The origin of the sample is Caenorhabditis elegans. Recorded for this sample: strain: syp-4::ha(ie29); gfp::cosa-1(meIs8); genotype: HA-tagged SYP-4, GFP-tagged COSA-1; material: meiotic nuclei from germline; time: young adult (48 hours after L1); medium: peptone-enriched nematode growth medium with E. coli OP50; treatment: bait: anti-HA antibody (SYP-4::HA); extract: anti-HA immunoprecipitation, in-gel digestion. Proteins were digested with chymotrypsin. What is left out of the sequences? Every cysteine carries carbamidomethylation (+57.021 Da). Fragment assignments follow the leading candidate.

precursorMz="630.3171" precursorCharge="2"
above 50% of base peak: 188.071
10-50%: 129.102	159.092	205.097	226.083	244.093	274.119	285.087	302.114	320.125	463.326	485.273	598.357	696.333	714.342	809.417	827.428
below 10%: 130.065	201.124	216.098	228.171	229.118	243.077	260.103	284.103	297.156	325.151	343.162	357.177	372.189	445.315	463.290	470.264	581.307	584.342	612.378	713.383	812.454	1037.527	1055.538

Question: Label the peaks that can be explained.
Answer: 205.10 = y1 +W; 320.13 = y2 +D; 244.09 = b2 +EN; 343.16 = b3 +V; 714.34 = b6 +KQD; 827.43 = b7 +L; 1055.54 = b9 +LD; 302.11 = y2-H2O; 226.08 = b2-H2O; 325.15 = b3-H2O; 581.31 = b5-H2O; 696.33 = b6-H2O; 809.42 = b7-H2O; 1037.53 = b9-H2O; 216.10 = a2; 201.12 = internal DL-CO; 228.17 = internal VK; 229.12 = internal DL; 357.18 = internal QDL; 372.19 = internal KQD; 470.26 = internal QDLL; 485.27 = internal KQDL; 159.09 = imm. W

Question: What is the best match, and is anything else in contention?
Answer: ENVKQDLLDW
Match confidence: 0.99

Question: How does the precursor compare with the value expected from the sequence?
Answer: Calc. m/z 630.3170, error +0.2 ppm.

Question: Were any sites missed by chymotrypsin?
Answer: 2, namely after L7 and L8.

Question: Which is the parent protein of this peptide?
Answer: Phosphatidate cytidylyltransferase, mitochondrial (Y71F9B.2, Q9N4G7), residues 106 to 115.

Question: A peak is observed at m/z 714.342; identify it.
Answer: The signal at m/z 714.342 corresponds to b6, namely the first 6 residues (ENVKQD), charge 1+.